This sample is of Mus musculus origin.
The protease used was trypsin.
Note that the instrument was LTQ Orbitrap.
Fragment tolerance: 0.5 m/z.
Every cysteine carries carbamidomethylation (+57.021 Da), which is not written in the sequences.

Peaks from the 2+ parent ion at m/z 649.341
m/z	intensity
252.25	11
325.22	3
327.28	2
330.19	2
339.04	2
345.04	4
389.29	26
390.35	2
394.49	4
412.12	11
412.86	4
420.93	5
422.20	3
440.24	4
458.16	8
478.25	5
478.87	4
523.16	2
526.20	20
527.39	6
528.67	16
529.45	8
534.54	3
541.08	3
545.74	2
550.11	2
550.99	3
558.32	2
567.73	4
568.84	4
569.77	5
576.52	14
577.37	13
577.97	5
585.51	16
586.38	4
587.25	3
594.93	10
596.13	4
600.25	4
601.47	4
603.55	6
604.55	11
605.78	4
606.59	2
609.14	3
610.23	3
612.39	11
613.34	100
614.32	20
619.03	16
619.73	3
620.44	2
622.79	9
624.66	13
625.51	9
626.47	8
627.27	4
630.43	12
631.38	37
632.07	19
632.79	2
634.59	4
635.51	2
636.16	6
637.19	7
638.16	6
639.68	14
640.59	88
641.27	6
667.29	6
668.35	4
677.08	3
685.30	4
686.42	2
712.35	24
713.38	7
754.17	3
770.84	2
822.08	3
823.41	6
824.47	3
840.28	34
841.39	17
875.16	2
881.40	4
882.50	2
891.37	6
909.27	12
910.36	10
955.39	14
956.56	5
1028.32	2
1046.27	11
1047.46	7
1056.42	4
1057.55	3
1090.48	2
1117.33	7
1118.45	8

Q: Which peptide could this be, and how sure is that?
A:
* AGLTDQVSHHAR[+6.0201] (confident)

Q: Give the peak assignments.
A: y2 at 252.25 | b4-H2O at 325.22 | y3 at 389.29 | y3 isotope at 390.35 | b5-H2O at 440.24 | b5 at 458.16 | y4 at 526.20 | y4 isotope at 527.39 | y9 2+ at 528.67 | y10 2+ at 585.51 | y5 at 613.34 | y5 isotope at 614.32 | precursor-H2O 2+ at 640.59 | b7-H2O at 667.29 | b7 at 685.30 | b7 isotope at 686.42 | y6 at 712.35 | y6 isotope at 713.38 | y7 at 840.28 | y7 isotope at 841.39 | b9-H2O at 891.37 | b9 at 909.27 | y8 at 955.39 | y8 isotope at 956.56 | b10-H2O at 1028.32 | b10 at 1046.27 | b10 isotope at 1047.46 | y9 at 1056.42 | y9 isotope at 1057.55 | b11 at 1117.33

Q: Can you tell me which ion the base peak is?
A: m/z 613.34 is due to y5, that is, the last 5 residues (SHHAR), charge 1+.

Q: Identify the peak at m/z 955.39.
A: The ion observed at m/z 955.39 is y8. It represents the last 8 residues (DQVSHHAR), charge 1+.